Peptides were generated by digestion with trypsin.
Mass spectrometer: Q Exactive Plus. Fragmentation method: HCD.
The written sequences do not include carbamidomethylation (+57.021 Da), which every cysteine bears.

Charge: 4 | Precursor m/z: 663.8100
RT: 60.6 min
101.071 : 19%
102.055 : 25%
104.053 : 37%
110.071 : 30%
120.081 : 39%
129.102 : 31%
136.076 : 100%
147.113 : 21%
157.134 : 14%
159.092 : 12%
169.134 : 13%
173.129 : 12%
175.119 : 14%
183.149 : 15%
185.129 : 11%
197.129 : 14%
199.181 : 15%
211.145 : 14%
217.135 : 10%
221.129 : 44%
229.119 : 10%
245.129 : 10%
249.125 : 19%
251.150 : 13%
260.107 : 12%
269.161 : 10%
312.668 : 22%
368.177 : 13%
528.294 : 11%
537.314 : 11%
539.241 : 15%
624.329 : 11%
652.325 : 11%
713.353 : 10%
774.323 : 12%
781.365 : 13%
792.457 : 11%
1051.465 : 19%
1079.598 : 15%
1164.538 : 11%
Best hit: MVHNGIEYGDMQLICEAYHIMK - fairly high, 90%
Modified residues: only the fixed ones
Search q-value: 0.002
Assigned peaks: Imm-Q at 101.071; Imm-E at 102.055; Imm-M at 104.053; Imm-H at 110.071; y1-H2O at 129.102; Imm-Y at 136.076; y1 at 147.113; b3 at 368.177; y4 at 528.294; b5 at 539.241; a6 at 624.329; b6 at 652.325; b7 at 781.365; y8 at 1051.465; y9 at 1164.538